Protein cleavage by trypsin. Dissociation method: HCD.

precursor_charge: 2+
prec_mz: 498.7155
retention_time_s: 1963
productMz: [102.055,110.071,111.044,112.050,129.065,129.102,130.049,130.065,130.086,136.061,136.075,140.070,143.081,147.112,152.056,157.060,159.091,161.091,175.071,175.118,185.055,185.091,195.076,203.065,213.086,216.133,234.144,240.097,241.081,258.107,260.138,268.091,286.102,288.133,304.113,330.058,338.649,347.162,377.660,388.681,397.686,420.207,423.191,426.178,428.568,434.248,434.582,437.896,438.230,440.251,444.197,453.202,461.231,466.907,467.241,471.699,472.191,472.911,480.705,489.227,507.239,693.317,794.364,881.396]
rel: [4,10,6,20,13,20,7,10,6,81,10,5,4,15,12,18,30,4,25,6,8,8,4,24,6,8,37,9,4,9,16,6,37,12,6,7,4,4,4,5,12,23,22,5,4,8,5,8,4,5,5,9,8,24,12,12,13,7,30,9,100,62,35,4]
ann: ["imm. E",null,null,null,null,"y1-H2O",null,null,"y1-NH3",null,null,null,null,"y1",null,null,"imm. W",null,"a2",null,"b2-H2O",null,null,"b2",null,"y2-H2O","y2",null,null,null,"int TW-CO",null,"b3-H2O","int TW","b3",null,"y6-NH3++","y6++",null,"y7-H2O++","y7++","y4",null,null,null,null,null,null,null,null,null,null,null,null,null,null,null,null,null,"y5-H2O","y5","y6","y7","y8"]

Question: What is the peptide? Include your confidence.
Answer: N(+0.98)STWSGESK
Probability: 99%